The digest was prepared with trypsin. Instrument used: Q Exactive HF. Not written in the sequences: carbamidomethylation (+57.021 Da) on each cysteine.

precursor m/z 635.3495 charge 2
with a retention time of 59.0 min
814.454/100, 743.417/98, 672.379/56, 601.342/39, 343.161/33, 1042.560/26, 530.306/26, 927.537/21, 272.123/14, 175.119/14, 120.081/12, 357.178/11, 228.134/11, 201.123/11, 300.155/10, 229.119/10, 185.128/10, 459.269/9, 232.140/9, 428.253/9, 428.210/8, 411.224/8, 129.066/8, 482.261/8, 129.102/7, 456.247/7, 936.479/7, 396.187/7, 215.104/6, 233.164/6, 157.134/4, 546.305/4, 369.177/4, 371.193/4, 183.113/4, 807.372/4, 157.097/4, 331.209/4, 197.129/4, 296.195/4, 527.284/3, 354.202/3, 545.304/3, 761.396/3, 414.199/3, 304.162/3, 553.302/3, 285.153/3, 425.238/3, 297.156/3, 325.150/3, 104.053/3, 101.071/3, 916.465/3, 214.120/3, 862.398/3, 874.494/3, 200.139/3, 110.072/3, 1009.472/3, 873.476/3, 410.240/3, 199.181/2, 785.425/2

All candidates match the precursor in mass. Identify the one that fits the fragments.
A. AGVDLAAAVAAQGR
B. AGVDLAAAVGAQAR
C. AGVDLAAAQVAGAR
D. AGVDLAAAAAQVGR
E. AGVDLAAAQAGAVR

D (AGVDLAAAAAQVGR). In terms of matched b and y ions, the counts are 13 for A, 12 for B, 12 for C, 16 for D and 12 for E.

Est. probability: 0.99
Fragment assignments:
  814.45 y9
  743.42 y8
  672.38 y7
  601.34 y6
  343.16 b4
  1042.56 y11
  530.31 y5
  927.54 y10
  272.12 internal GVD
  175.12 y1
  228.13 b3
  201.12 internal DL-CO
  300.16 internal DLA
  229.12 internal DL
  185.13 internal LA
  459.27 y4
  232.14 y2
  428.25 a5
  129.07 b2
  129.10 internal GV-CO
  456.25 b5
  215.10 internal VD
  157.13 internal LA-CO
  371.19 internal DLAA
  157.10 internal GV
  331.21 y3
  527.28 b6
  325.15 b4-H2O
  101.07 a2
  214.12 internal AAA
  200.14 a3